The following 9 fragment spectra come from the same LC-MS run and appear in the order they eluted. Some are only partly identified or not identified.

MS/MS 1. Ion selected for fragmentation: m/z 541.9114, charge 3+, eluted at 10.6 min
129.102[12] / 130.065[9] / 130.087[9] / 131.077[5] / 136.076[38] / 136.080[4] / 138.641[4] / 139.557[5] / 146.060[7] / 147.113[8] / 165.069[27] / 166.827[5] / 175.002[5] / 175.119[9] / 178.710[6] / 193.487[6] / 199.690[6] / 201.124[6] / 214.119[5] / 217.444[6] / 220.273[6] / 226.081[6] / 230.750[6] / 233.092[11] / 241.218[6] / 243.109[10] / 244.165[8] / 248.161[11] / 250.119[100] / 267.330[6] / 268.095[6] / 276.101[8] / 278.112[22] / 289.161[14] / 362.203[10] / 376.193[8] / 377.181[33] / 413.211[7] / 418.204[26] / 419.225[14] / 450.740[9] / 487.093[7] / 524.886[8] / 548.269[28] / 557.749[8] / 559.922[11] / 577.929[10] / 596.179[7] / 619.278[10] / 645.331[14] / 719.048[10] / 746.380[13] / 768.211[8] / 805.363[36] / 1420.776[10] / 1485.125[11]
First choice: NYVNQNNNNEGNTK with an M+1 precursor
Match confidence: 0.98
From protein: Ras-like protein 1 (RAS1, P01119); Neutral mass: 1622.712 Da (M+1 peak)
Labelled peaks:
129.102[12] (y1-H2O) / 130.065[9] (?) / 130.087[9] (y1-NH3) / 131.077[5] (?) / 136.076[38] (imm(Y)) / 136.080[4] (?) / 138.641[4] (?) / 139.557[5] (?) / 146.060[7] (?) / 147.113[8] (y1) / 165.069[27] (?) / 166.827[5] (?) / 175.002[5] (?) / 175.119[9] (?) / 178.710[6] (?) / 193.487[6] (?) / 199.690[6] (?) / 201.124[6] (?) / 214.119[5] (internal VN) / 217.444[6] (?) / 220.273[6] (?) / 226.081[6] (?) / 230.750[6] (?) / 233.092[11] (?) / 241.218[6] (?) / 243.109[10] (internal NQ) / 244.165[8] (?) / 248.161[11] (y2) / 250.119[100] (a2) / 267.330[6] (?) / 268.095[6] (?) / 276.101[8] (?) / 278.112[22] (b2) / 289.161[14] (?) / 362.203[10] (y3) / 376.193[8] (?) / 377.181[33] (b3) / 413.211[7] (?) / 418.204[26] (?) / 419.225[14] (y4) / 450.740[9] (?) / 487.093[7] (?) / 524.886[8] (?) / 548.269[28] (y5) / 557.749[8] (y10-H2O²⁺) / 559.922[11] (?) / 577.929[10] (?) / 596.179[7] (?) / 619.278[10] (b5) / 645.331[14] (?) / 719.048[10] (?) / 746.380[13] (?) / 768.211[8] (?) / 805.363[36] (?) / 1420.776[10] (?) / 1485.125[11] (?)

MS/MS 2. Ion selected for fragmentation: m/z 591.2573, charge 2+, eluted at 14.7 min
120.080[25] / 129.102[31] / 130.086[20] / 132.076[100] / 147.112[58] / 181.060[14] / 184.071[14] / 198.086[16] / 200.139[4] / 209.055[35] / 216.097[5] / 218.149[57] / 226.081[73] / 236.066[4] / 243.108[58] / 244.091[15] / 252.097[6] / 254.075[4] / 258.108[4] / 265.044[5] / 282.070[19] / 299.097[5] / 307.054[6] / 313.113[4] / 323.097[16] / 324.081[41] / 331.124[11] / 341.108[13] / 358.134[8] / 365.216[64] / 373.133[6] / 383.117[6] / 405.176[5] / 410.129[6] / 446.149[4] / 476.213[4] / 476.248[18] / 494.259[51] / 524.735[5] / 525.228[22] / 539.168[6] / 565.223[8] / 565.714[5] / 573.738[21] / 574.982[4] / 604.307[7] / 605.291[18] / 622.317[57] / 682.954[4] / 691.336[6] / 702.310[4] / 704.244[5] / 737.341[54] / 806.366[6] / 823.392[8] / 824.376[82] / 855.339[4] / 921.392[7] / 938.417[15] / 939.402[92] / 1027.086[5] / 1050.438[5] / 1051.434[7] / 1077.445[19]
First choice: NQDSN[Deamidated]QEFAK
Match confidence: 0.99
Error: +0.3 ppm; From protein: Dolichyl-diphosphooligosaccharide--protein glycosyltransferase subunit WBP1 (WBP1, P33767); Neutral mass: 1180.500 Da
Labelled peaks:
120.080[25] (imm(F)) / 129.102[31] (y1-H2O) / 130.086[20] (y1-NH3) / 132.076[100] (?) / 147.112[58] (y1) / 181.060[14] (?) / 184.071[14] (?) / 198.086[16] (?) / 200.139[4] (y2-H2O) / 209.055[35] (?) / 216.097[5] (internal QD-CO) / 218.149[57] (y2) / 226.081[73] (b2-NH3) / 236.066[4] (?) / 243.108[58] (b2) / 244.091[15] (internal QD) / 252.097[6] (?) / 254.075[4] (?) / 258.108[4] (internal QE) / 265.044[5] (?) / 282.070[19] (?) / 299.097[5] (?) / 307.054[6] (?) / 313.113[4] (internal QDS-H2O) / 323.097[16] (?) / 324.081[41] (?) / 331.124[11] (internal QDS) / 341.108[13] (b3-NH3) / 358.134[8] (b3) / 365.216[64] (y3) / 373.133[6] (internal N[Deamidated]QE) / 383.117[6] (?) / 405.176[5] (internal QEF) / 410.129[6] (?) / 446.149[4] (internal QDSN[Deamidated]) / 476.213[4] (internal QEFA) / 476.248[18] (y4-H2O) / 494.259[51] (y4) / 524.735[5] (?) / 525.228[22] (y9-H2O²⁺) / 539.168[6] (?) / 565.223[8] (?) / 565.714[5] (?) / 573.738[21] (?) / 574.982[4] (?) / 604.307[7] (y5-H2O) / 605.291[18] (y5-NH3) / 622.317[57] (y5) / 682.954[4] (?) / 691.336[6] (?) / 702.310[4] (?) / 704.244[5] (?) / 737.341[54] (y6) / 806.366[6] (y7-H2O) / 823.392[8] (?) / 824.376[82] (y7) / 855.339[4] (?) / 921.392[7] (y8-H2O) / 938.417[15] (?) / 939.402[92] (y8) / 1027.086[5] (?) / 1050.438[5] (y9-NH3) / 1051.434[7] (?) / 1077.445[19] (?)

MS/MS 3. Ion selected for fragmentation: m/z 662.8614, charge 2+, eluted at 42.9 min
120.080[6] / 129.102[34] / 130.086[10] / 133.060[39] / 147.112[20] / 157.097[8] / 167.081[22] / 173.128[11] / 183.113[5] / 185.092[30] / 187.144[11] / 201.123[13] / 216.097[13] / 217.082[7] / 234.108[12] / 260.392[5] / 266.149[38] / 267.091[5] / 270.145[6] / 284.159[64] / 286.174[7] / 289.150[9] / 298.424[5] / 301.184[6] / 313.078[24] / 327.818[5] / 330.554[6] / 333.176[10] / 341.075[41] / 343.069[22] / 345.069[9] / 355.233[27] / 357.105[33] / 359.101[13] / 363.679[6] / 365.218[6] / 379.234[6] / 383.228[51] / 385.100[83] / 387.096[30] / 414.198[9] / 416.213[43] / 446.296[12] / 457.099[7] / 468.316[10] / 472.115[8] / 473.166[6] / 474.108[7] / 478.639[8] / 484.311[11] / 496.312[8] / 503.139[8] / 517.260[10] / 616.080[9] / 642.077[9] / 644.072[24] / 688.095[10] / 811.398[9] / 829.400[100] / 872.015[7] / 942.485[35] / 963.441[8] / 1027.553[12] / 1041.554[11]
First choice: PSVVLPSQTPDGK
Match confidence: 0.99
Error: +3.6 ppm; From protein: Dolichyl-diphosphooligosaccharide--protein glycosyltransferase subunit STT3 (STT3, P39007); Neutral mass: 1323.708 Da
Labelled peaks:
120.080[6] (?) / 129.102[34] (y1-H2O) / 130.086[10] (y1-NH3) / 133.060[39] (?) / 147.112[20] (y1) / 157.097[8] (a2) / 167.081[22] (b2-H2O) / 173.128[11] (?) / 183.113[5] (?) / 185.092[30] (b2) / 187.144[11] (?) / 201.123[13] (?) / 216.097[13] (internal SQ) / 217.082[7] (?) / 234.108[12] (?) / 260.392[5] (?) / 266.149[38] (b3-H2O) / 267.091[5] (?) / 270.145[6] (?) / 284.159[64] (b3) / 286.174[7] (internal SVV) / 289.150[9] (?) / 298.424[5] (?) / 301.184[6] (?) / 313.078[24] (?) / 327.818[5] (?) / 330.554[6] (?) / 333.176[10] (?) / 341.075[41] (?) / 343.069[22] (?) / 345.069[9] (?) / 355.233[27] (a4) / 357.105[33] (?) / 359.101[13] (?) / 363.679[6] (?) / 365.218[6] (b4-H2O) / 379.234[6] (?) / 383.228[51] (b4) / 385.100[83] (?) / 387.096[30] (?) / 414.198[9] (internal PSQT) / 416.213[43] (y4) / 446.296[12] (?) / 457.099[7] (?) / 468.316[10] (a5) / 472.115[8] (?) / 473.166[6] (?) / 474.108[7] (?) / 478.639[8] (?) / 484.311[11] (?) / 496.312[8] (b5) / 503.139[8] (?) / 517.260[10] (y5) / 616.080[9] (?) / 642.077[9] (?) / 644.072[24] (?) / 688.095[10] (?) / 811.398[9] (y8-H2O) / 829.400[100] (y8) / 872.015[7] (?) / 942.485[35] (y9) / 963.441[8] (?) / 1027.553[12] (?) / 1041.554[11] (y10)

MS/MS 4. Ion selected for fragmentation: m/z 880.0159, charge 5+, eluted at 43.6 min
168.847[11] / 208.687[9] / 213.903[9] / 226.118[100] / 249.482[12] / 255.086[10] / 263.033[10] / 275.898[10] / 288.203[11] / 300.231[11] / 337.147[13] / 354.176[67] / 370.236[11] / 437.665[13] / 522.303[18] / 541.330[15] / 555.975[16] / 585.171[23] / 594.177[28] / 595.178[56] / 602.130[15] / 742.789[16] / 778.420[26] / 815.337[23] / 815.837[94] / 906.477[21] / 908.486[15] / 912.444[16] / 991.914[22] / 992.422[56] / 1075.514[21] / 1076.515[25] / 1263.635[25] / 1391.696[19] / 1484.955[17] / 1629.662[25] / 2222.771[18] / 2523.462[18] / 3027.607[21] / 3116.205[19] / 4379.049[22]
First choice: M[Oxidation]NIHHSSQYNSADQPQQPQPQTQQNVQSAAQQQQSFLR with an M+2 precursor
Match confidence: 0.55
Neutral mass: 4395.043 Da (M+2 peak)
Labelled peaks:
168.847[11] (?) / 208.687[9] (?) / 213.903[9] (?) / 226.118[100] (?) / 249.482[12] (?) / 255.086[10] (?) / 263.033[10] (?) / 275.898[10] (?) / 288.203[11] (y2) / 300.231[11] (?) / 337.147[13] (?) / 354.176[67] (internal QPQ) / 370.236[11] (?) / 437.665[13] (?) / 522.303[18] (y4) / 541.330[15] (?) / 555.975[16] (?) / 585.171[23] (?) / 594.177[28] (?) / 595.178[56] (?) / 602.130[15] (?) / 742.789[16] (b13-NH3²⁺) / 778.420[26] (y6) / 815.337[23] (b14²⁺) / 815.837[94] (b14²⁺ iso1) / 906.477[21] (y7) / 908.486[15] (?) / 912.444[16] (?) / 991.914[22] (b17²⁺) / 992.422[56] (b17²⁺ iso1) / 1075.514[21] (?) / 1076.515[25] (?) / 1263.635[25] (y11) / 1391.696[19] (y12) / 1484.955[17] (?) / 1629.662[25] (b14) / 2222.771[18] (?) / 2523.462[18] (?) / 3027.607[21] (?) / 3116.205[19] (?) / 4379.049[22] (?)

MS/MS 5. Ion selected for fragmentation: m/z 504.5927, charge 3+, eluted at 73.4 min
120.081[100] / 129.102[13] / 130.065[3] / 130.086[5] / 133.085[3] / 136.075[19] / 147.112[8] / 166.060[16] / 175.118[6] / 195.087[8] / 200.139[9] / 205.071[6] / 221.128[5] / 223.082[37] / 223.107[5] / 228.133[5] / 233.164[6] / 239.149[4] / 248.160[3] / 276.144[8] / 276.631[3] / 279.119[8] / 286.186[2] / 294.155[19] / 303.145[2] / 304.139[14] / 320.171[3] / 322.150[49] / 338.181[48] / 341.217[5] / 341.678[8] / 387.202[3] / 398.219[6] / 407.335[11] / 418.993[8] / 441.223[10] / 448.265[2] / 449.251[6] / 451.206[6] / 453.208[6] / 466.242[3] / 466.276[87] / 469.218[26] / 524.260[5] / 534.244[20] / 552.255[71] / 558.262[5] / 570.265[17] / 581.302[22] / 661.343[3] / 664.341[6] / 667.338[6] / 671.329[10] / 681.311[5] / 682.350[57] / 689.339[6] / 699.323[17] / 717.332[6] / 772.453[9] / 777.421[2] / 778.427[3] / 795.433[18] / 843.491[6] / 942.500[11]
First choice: [Formyl]-HGVFTFLTDYRK
Match confidence: 0.85
Error: -0.4 ppm; From protein: Dolichyl-diphosphooligosaccharide--protein glycosyltransferase subunit WBP1 (WBP1, P33767); Neutral mass: 1510.756 Da
Labelled peaks:
120.081[100] (imm(F)) / 129.102[13] (y1-H2O) / 130.065[3] (?) / 130.086[5] (y1-NH3) / 133.085[3] (?) / 136.075[19] (imm(Y)) / 147.112[8] (y1) / 166.060[16] (b1) / 175.118[6] (?) / 195.087[8] (a2) / 200.139[9] (?) / 205.071[6] (b2-H2O) / 221.128[5] (?) / 223.082[37] (b2) / 223.107[5] (?) / 228.133[5] (?) / 233.164[6] (?) / 239.149[4] (?) / 248.160[3] (?) / 276.144[8] (?) / 276.631[3] (b5-H2O²⁺) / 279.119[8] (?) / 286.186[2] (y2-NH3) / 294.155[19] (a3) / 303.145[2] (?) / 304.139[14] (b3-H2O) / 320.171[3] (internal YR) / 322.150[49] (b3) / 338.181[48] (?) / 341.217[5] (?) / 341.678[8] (y5²⁺) / 387.202[3] (?) / 398.219[6] (y6²⁺) / 407.335[11] (?) / 418.993[8] (?) / 441.223[10] (a4) / 448.265[2] (y3-H2O) / 449.251[6] (y3-NH3) / 451.206[6] (b4-H2O) / 453.208[6] (?) / 466.242[3] (?) / 466.276[87] (y3) / 469.218[26] (b4) / 524.260[5] (?) / 534.244[20] (?) / 552.255[71] (b5-H2O) / 558.262[5] (?) / 570.265[17] (b5) / 581.302[22] (y4) / 661.343[3] (?) / 664.341[6] (y5-H2O) / 667.338[6] (?) / 671.329[10] (?) / 681.311[5] (?) / 682.350[57] (y5) / 689.339[6] (a6) / 699.323[17] (b6-H2O) / 717.332[6] (b6) / 772.453[9] (?) / 777.421[2] (y6-H2O) / 778.427[3] (?) / 795.433[18] (y6) / 843.491[6] (?) / 942.500[11] (y7)

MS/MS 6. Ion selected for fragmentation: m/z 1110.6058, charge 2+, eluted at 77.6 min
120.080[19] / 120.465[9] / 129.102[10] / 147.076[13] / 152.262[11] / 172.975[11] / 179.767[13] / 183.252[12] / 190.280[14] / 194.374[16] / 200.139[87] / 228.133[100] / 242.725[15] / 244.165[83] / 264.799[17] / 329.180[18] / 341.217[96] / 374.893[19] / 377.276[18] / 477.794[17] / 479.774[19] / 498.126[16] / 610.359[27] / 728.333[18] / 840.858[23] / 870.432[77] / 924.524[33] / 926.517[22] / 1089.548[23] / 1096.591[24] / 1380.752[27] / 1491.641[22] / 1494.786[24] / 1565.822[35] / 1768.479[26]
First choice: NLISQVANGQVLIK[Carbamidomethyl]YDYPK
Match confidence: 0.30
Could also be: NLISQVANGQVLIKYD[Carbamidomethyl]YPK, 0.10
Neutral mass: 2219.197 Da
Labelled peaks, assuming the first:
120.080[19] (?) / 120.465[9] (?) / 129.102[10] (y1-H2O) / 147.076[13] (?) / 152.262[11] (?) / 172.975[11] (?) / 179.767[13] (?) / 183.252[12] (?) / 190.280[14] (?) / 194.374[16] (?) / 200.139[87] (a2) / 228.133[100] (b2) / 242.725[15] (?) / 244.165[83] (y2) / 264.799[17] (?) / 329.180[18] (internal ISQ) / 341.217[96] (b3) / 374.893[19] (?) / 377.276[18] (?) / 477.794[17] (?) / 479.774[19] (?) / 498.126[16] (?) / 610.359[27] (?) / 728.333[18] (?) / 840.858[23] (?) / 870.432[77] (y6) / 924.524[33] (?) / 926.517[22] (?) / 1089.548[23] (?) / 1096.591[24] (y8) / 1380.752[27] (y11) / 1491.641[22] (?) / 1494.786[24] (y12) / 1565.822[35] (y13) / 1768.479[26] (?)

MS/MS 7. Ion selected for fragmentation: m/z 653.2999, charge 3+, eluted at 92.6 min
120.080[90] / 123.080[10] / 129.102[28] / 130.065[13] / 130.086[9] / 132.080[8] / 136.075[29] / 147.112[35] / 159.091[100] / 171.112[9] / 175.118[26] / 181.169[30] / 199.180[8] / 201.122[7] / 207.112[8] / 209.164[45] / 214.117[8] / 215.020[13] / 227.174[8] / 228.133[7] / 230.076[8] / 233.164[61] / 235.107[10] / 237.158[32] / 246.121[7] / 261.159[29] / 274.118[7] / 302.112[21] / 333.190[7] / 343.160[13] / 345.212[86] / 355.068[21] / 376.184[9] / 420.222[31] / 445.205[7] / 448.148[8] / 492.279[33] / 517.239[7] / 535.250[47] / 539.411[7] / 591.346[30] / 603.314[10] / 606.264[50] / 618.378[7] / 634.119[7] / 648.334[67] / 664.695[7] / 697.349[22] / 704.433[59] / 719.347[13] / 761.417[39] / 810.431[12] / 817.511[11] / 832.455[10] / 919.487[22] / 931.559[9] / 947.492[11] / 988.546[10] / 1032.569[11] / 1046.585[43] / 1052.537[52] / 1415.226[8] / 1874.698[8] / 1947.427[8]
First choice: FSDGGVC[Carbamidomethyl]TADWLIDSWK with an M+1 precursor
Match confidence: 0.99
From protein: Medium-chain fatty acid ethyl ester synthase/esterase 2 (EHT1, P38295); Neutral mass: 1956.878 Da (M+1 peak)
Labelled peaks:
120.080[90] (imm(F)) / 123.080[10] (?) / 129.102[28] (y1-H2O) / 130.065[13] (?) / 130.086[9] (y1-NH3) / 132.080[8] (?) / 136.075[29] (?) / 147.112[35] (y1) / 159.091[100] (imm(W)) / 171.112[9] (?) / 175.118[26] (?) / 181.169[30] (?) / 199.180[8] (?) / 201.122[7] (?) / 207.112[8] (a2) / 209.164[45] (?) / 214.117[8] (internal GGV) / 215.020[13] (?) / 227.174[8] (?) / 228.133[7] (?) / 230.076[8] (internal DGG) / 233.164[61] (?) / 235.107[10] (b2) / 237.158[32] (?) / 246.121[7] (?) / 261.159[29] (?) / 274.118[7] (?) / 302.112[21] (?) / 333.190[7] (y2) / 343.160[13] (?) / 345.212[86] (?) / 355.068[21] (?) / 376.184[9] (?) / 420.222[31] (y3) / 445.205[7] (?) / 448.148[8] (internal C[Carbamidomethyl]TAD) / 492.279[33] (?) / 517.239[7] (y4-H2O) / 535.250[47] (y4) / 539.411[7] (?) / 591.346[30] (?) / 603.314[10] (?) / 606.264[50] (?) / 618.378[7] (?) / 634.119[7] (?) / 648.334[67] (y5) / 664.695[7] (?) / 697.349[22] (?) / 704.433[59] (?) / 719.347[13] (?) / 761.417[39] (y6) / 810.431[12] (?) / 817.511[11] (?) / 832.455[10] (?) / 919.487[22] (?) / 931.559[9] (?) / 947.492[11] (y7) / 988.546[10] (?) / 1032.569[11] (?) / 1046.585[43] (?) / 1052.537[52] (?) / 1415.226[8] (?) / 1874.698[8] (?) / 1947.427[8] (?)

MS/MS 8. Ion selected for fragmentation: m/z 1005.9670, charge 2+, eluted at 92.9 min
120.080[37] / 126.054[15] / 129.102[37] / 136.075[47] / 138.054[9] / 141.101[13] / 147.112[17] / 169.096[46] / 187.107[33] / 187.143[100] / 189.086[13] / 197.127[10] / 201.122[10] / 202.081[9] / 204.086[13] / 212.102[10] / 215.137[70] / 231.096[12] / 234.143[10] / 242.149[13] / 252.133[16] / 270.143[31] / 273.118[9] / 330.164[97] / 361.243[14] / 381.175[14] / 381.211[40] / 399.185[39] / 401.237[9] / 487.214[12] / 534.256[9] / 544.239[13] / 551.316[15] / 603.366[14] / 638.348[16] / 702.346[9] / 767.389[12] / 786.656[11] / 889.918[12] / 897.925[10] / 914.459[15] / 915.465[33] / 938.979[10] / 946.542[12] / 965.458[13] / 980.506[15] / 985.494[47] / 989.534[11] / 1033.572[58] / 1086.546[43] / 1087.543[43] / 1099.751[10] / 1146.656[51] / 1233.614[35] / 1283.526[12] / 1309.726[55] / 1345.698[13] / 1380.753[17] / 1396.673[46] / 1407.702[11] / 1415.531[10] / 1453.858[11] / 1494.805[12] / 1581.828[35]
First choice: SEPATEYFTAFESGIFSK
Match confidence: 0.99
Error: -3.2 ppm; From protein: Dolichyl-diphosphooligosaccharide--protein glycosyltransferase subunit 1 (OST1, P41543); Neutral mass: 2009.919 Da
Labelled peaks:
120.080[37] (imm(F)) / 126.054[15] (?) / 129.102[37] (y1-H2O) / 136.075[47] (imm(Y)) / 138.054[9] (?) / 141.101[13] (?) / 147.112[17] (y1) / 169.096[46] (?) / 187.107[33] (?) / 187.143[100] (?) / 189.086[13] (a2) / 197.127[10] (?) / 201.122[10] (?) / 202.081[9] (?) / 204.086[13] (?) / 212.102[10] (?) / 215.137[70] (?) / 231.096[12] (?) / 234.143[10] (y2) / 242.149[13] (?) / 252.133[16] (internal PAT-H2O) / 270.143[31] (internal PAT) / 273.118[9] (?) / 330.164[97] (?) / 361.243[14] (?) / 381.175[14] (?) / 381.211[40] (y3) / 399.185[39] (internal EPAT) / 401.237[9] (?) / 487.214[12] (?) / 534.256[9] (?) / 544.239[13] (?) / 551.316[15] (y5) / 603.366[14] (?) / 638.348[16] (y6) / 702.346[9] (?) / 767.389[12] (y7) / 786.656[11] (?) / 889.918[12] (?) / 897.925[10] (y16²⁺) / 914.459[15] (y8) / 915.465[33] (?) / 938.979[10] (?) / 946.542[12] (?) / 965.458[13] (?) / 980.506[15] (?) / 985.494[47] (y9) / 989.534[11] (?) / 1033.572[58] (?) / 1086.546[43] (y10) / 1087.543[43] (y10 iso1) / 1099.751[10] (?) / 1146.656[51] (?) / 1233.614[35] (y11) / 1283.526[12] (?) / 1309.726[55] (?) / 1345.698[13] (?) / 1380.753[17] (?) / 1396.673[46] (y12) / 1407.702[11] (?) / 1415.531[10] (?) / 1453.858[11] (?) / 1494.805[12] (?) / 1581.828[35] (?)

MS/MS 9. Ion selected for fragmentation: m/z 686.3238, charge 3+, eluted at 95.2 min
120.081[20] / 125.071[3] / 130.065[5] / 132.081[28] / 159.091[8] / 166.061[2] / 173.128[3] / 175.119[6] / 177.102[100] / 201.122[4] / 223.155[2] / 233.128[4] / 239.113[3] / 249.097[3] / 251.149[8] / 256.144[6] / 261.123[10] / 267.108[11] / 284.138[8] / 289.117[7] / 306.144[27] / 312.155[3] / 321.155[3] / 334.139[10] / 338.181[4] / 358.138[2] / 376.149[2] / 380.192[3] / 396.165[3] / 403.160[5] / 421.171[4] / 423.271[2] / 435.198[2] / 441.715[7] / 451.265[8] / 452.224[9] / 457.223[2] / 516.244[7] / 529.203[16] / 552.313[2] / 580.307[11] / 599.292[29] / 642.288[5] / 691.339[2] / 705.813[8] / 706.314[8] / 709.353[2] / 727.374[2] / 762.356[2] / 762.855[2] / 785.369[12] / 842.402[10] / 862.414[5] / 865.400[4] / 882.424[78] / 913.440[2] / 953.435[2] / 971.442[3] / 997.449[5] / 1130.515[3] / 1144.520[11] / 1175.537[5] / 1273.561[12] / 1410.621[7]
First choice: [Carbamidomethyl]-FESIIHEFDPWFNYR
Match confidence: 0.45
Could also be: FE[Carbamidomethyl]SIIHEFDPWFNYR, 0.30
Neutral mass: 2055.950 Da
Labelled peaks, assuming the first:
120.081[20] (imm(F)) / 125.071[3] (?) / 130.065[5] (?) / 132.081[28] (?) / 159.091[8] (imm(W)) / 166.061[2] (?) / 173.128[3] (internal SI-CO) / 175.119[6] (y1) / 177.102[100] (a1) / 201.122[4] (internal SI) / 223.155[2] (internal IH-CO) / 233.128[4] (?) / 239.113[3] (internal HE-CO) / 249.097[3] (internal HE-H2O) / 251.149[8] (internal IH) / 256.144[6] (internal PW-CO) / 261.123[10] (?) / 267.108[11] (internal HE) / 284.138[8] (internal PW) / 289.117[7] (?) / 306.144[27] (a2) / 312.155[3] (?) / 321.155[3] (y2-NH3) / 334.139[10] (b2) / 338.181[4] (y2) / 358.138[2] (?) / 376.149[2] (?) / 380.192[3] (internal IHE) / 396.165[3] (?) / 403.160[5] (b3-H2O) / 421.171[4] (b3) / 423.271[2] (?) / 435.198[2] (y3-NH3) / 441.715[7] (y6²⁺) / 451.265[8] (internal SIIH) / 452.224[9] (y3) / 457.223[2] (b7²⁺) / 516.244[7] (b4-H2O) / 529.203[16] (internal HEFD) / 552.313[2] (?) / 580.307[11] (?) / 599.292[29] (y4) / 642.288[5] (?) / 691.339[2] (?) / 705.813[8] (y10²⁺) / 706.314[8] (y10²⁺ iso1) / 709.353[2] (?) / 727.374[2] (?) / 762.356[2] (y11²⁺) / 762.855[2] (y11²⁺ iso1) / 785.369[12] (y5) / 842.402[10] (?) / 862.414[5] (y13²⁺) / 865.400[4] (y6-NH3) / 882.424[78] (y6) / 913.440[2] (b7) / 953.435[2] (?) / 971.442[3] (?) / 997.449[5] (y7) / 1130.515[3] (?) / 1144.520[11] (y8) / 1175.537[5] (b9) / 1273.561[12] (y9) / 1410.621[7] (y10)

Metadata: Sample source (organism): Saccharomyces cerevisiae. The study compares the two isoforms of the yeast oligosaccharyltransferase complex, containing either Ost3p or Ost6p, purified from engineered strains that express only one isoform. Mass spectrometry of the purified complexes measured glycosylation site occupancy (after EndoH treatment) and site-specific glycan profiles on the complex glycoproteins Stt3p, Wbp1p and Ost1p. Kinetic assays with synthetic peptides and lipid-linked oligosaccharides were done separately by UPLC. Experimental condition: strain: BY4742 derivative; material: purified oligosaccharyltransferase complex; genotype: OST3 complex only (ost6 deletion, OST3 overexpression, OST4-1D4 tag); extract: tryptic peptides, EndoH deglycosylated. Digested with trypsin. How were the spectra acquired? On Q Exactive, using HCD.